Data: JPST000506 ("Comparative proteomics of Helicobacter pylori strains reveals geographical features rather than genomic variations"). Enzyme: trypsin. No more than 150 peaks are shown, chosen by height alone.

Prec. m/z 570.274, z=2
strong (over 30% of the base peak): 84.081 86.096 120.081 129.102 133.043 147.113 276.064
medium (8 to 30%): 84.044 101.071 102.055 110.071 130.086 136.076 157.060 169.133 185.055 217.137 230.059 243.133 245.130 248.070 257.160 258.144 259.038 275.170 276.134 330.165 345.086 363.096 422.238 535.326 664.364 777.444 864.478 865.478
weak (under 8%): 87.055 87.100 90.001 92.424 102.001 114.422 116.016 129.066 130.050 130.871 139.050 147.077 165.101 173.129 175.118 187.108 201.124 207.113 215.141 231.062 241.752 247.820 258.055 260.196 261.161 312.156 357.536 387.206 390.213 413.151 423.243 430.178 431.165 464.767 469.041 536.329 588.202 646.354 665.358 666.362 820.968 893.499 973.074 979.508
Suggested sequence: C[Carbamidomethyl]DSLELFQK [99%]
PTMs: carbamidomethylation on C1 | Molecular formula: C49H78N12O17S | Stretches of unproven order: none
Annotated peaks:
immonium E-H2O: 84.044
immonium K-NH3: 84.081
immonium L/I: 86.096
immonium L/I 13C: 87.100
immonium Q: 101.071
immonium E: 102.055
immonium F: 120.081
y1-H2O+: 129.102
y1-NH3+: 130.086
a1+: 133.043
y1+: 147.113
internal-SL-CO: 173.129
internal-SL: 201.124
internal-LE-CO: 215.141
internal-LE: 243.133
a2+: 248.070
y2-H2O+: 257.160
b2-H2O+: 258.055
y2-NH3+: 258.144
internal-LF: 261.161
y2+: 275.170
b2+: 276.064
internal-FQ: 276.134
internal-SLE-H2O: 312.156
internal-SLE: 330.165
b3-H2O+: 345.086
b3+: 363.096
y3+: 422.238
y3+ 13C: 423.243
y4+: 535.326
y4+ 13C: 536.329
y5-H2O+: 646.354
y5+: 664.364
y6+: 777.444
y7+: 864.478
y7+ 13C: 865.478
y8+: 979.508